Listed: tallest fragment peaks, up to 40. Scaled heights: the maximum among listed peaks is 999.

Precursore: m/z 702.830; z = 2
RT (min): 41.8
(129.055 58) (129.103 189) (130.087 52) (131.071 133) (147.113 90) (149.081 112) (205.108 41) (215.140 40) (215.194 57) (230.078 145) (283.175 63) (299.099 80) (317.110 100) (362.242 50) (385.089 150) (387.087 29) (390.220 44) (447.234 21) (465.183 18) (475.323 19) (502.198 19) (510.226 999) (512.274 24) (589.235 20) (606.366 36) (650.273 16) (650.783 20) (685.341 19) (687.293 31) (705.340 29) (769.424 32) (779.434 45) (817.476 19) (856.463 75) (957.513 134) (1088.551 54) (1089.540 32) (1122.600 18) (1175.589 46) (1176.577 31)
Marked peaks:
- 147.113: y1
- 362.242: y3
- 475.323: y4
- 606.366: y5
- 769.424: y6
- 856.463: y7
- 957.513: y8
- 1088.551: y9
- 1175.589: y10
- 230.078: b2
- 317.110: b3
- 129.103: y1-H2O
- 130.087: y1-NH3
- 299.099: b3-H2O
Ranked matches:
* DNSMTSYMLSKK | secure, 99%
Mods: none; Formula: C58H97N15O21S2; Intensity explained: 35%; Bond coverage: 9 of 11; Residues whose order the peaks leave open: D1-N2, S10-K11

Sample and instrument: The sample under study is from Plasmodium falciparum 3D7. For digestion, trypsin was used. Mass spectrometer Q Exactive HF-X, fragmentation HCD.